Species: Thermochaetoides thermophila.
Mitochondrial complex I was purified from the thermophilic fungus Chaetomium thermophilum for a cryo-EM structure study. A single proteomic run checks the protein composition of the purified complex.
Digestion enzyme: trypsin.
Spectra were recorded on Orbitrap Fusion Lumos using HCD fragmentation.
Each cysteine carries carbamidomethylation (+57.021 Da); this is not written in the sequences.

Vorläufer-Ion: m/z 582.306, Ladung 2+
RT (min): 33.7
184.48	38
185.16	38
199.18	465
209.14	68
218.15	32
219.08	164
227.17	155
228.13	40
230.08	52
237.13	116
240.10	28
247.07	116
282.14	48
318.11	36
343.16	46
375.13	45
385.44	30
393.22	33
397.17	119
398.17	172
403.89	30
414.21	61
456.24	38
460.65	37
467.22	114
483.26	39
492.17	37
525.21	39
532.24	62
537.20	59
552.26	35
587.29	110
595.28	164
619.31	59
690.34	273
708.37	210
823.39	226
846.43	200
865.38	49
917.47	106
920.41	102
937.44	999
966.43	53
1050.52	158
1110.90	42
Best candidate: LLNDLQYER - confident, 99%
Modified residues: none
Elemental formula: C51H82N14O17
Theoretical neutral mass: 1162.5982 Da
Intensity explained: 54%
Bond coverage: 6 of 8
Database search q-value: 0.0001
From protein: Uncharacterized protein (CTHT_0033260, G0S5K3)
Position in protein: 575-583
Protein's organism: Chaetomium thermophilum
What each peak is: y3 = 467.22, y4 = 595.28, y5 = 708.37, y6 = 823.39, y7 = 937.44, y8 = 1050.52, b2 = 227.17, b4 = 456.24, y7-NH3 = 920.41, a2 = 199.18, int. LN = 228.13, int. ND = 230.08, int. LND = 343.16